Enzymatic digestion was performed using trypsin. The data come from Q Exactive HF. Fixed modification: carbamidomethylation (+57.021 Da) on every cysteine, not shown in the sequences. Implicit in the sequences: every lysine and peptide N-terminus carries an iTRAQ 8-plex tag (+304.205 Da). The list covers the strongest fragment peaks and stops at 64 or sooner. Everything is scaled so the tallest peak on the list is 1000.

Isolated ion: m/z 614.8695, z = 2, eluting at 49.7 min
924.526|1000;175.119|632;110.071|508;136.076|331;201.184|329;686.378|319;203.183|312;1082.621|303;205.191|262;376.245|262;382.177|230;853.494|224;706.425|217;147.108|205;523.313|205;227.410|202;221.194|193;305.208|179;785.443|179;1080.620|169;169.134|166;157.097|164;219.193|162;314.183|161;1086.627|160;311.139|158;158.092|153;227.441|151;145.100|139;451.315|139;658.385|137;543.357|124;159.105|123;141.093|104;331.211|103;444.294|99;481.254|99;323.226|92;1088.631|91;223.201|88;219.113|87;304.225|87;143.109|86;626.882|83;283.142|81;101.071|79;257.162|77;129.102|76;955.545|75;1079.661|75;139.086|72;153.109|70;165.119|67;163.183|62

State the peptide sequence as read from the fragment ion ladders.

A precursor at m/z 614.8695 with charge 2+ means a neutral mass of 1227.724 Da.

y series (read from the C-terminus; start 19.018, water plus a proton):
y1 175.119: +156.101 = R
y? 331.211: +156.092 = tentatively R, or G + V, order unknown
y? 444.294: +113.083 = L/I
y? 543.357: +99.063 = V
y? 706.425: +163.068 = Y
y? 853.494: +147.069 = F
The last y ion falls 375.24 short of MH+, which corresponds to A with the terminal +304.21

Series: b; read from: N-terminus; start: a proton (1.007):
b1 376.245: +375.238 = A with the terminal +304.21
b2 523.313: +147.068 = F
b3 686.378: +163.065 = Y
b4 785.443: +99.065 = V
b6 955.545: +170.102 = tentatively A + V, or G + L/I, order unknown
Spacing between the final b ion and MH+ minus water: 255.18 = tentatively R + V, order unknown

Across the two ladders, b 955.545 to the complement of y 331.211: 57.02 = G
Across the two ladders, b 955.545 to the complement of y 175.119: 99.08 = V

The matched peptide reads AFYVLGVR and has a calculated mass of 1227.728 Da. Note that the steps do not separate L from I.

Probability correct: 0.99
Identified fragments: y(1) at 175.119; y(3) at 331.211; y(4) at 444.294; y(5) at 543.357; y(6) at 706.425; y(7) at 853.494; b(1) at 376.245; b(2) at 523.313; b(3) at 686.378; b(4) at 785.443; b(6) at 955.545; y(1)-17 at 158.092; y(2)-17 at 257.162; y(3)-17 at 314.183; a(3) at 658.385; Imm-Y at 136.076